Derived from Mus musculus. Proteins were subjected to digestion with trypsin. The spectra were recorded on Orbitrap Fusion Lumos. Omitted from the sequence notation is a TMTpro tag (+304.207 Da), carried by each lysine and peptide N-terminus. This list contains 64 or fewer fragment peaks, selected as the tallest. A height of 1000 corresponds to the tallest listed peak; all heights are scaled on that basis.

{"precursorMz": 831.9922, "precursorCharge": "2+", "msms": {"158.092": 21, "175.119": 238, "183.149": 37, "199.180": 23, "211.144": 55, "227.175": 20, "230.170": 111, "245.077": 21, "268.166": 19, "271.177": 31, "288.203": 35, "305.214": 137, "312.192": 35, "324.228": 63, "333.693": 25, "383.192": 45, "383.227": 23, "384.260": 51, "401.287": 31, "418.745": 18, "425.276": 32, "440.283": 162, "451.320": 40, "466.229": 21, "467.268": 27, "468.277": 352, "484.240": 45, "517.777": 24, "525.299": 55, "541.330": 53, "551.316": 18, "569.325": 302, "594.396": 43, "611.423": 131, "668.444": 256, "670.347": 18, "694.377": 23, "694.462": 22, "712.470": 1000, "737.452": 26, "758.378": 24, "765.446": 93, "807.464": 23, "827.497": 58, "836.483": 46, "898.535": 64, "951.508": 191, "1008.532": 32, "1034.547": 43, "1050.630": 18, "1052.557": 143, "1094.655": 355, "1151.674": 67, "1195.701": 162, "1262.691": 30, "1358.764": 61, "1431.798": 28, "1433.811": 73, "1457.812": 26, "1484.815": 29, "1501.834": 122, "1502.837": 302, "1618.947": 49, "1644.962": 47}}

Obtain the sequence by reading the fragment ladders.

The precursor sits at m/z 831.9922 with charge 2+, so the neutral mass is 1661.970 Da.

y series from the C-terminal end, starting value H2O + H+ (19.018):
y1 175.119: +156.101 = R
y2 288.203: +113.084 = L/I
y3 401.287: +113.084 = L/I
y5 611.423: +210.136 = a gap consistent with L/I + P
y6 712.470: +101.047 = T
y7 827.497: +115.027 = D
y8 898.535: +71.038 = A
y10 1094.655: +196.120 = a gap consistent with P + V
y11 1195.701: +101.046 = T
Taking the last y ion from MH+ leaves 467.28 = Y with the terminal +304.21

Reading from the N-terminal end, the b series starts at a proton (1.007):
b1 468.277: +467.270 = Y with the terminal +304.21
b2 569.325: +101.048 = T
b4 765.446: +196.121 = a gap consistent with P + V
b5 836.483: +71.037 = A
b6 951.508: +115.025 = D
b7 1052.557: +101.049 = T
b9 1262.691: +210.134 = a gap consistent with L/I + P
From the final b ion to the whole peptide (MH+ minus water): 382.28 = a gap, left open

Together the steps give YT[196.121 Da]ADT[210.134 Da]LLR, with each open stretch written as its mass. Mass does not tell L from I, so L stands for either.

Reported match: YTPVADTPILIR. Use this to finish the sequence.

The gap of 196.121 is PV, calculated 196.121.
The gap of 210.134 is PI, calculated 210.137.
Its calculated mass is 1661.968 Da, and the precursor gives 1661.970.

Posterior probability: 99%
Peak labels: 158.092 y1-NH3; 175.119 y1; 183.149 int PI-CO; 199.180 int IL-CO; 211.144 int PI; 227.175 int IL; 268.166 int PVA; 271.177 y2-NH3; 288.203 y2; 305.214 tag ion; 312.192 int TPI; 324.228 int PIL; 383.192 int PVAD; 384.260 y3-NH3; 401.287 y3; 425.276 int TPIL; 440.283 a1; 468.277 b1; 484.240 int PVADT; 541.330 a2; 551.316 b2-H2O; 569.325 b2; 594.396 y5-NH3; 611.423 y5; 694.462 y6-H2O; 712.470 y6; 737.452 a4; 765.446 b4; 827.497 y7; 836.483 b5; 898.535 y8; 951.508 b6; 1034.547 b7-H2O; 1052.557 b7; 1094.655 y10; 1195.701 y11; 1262.691 b9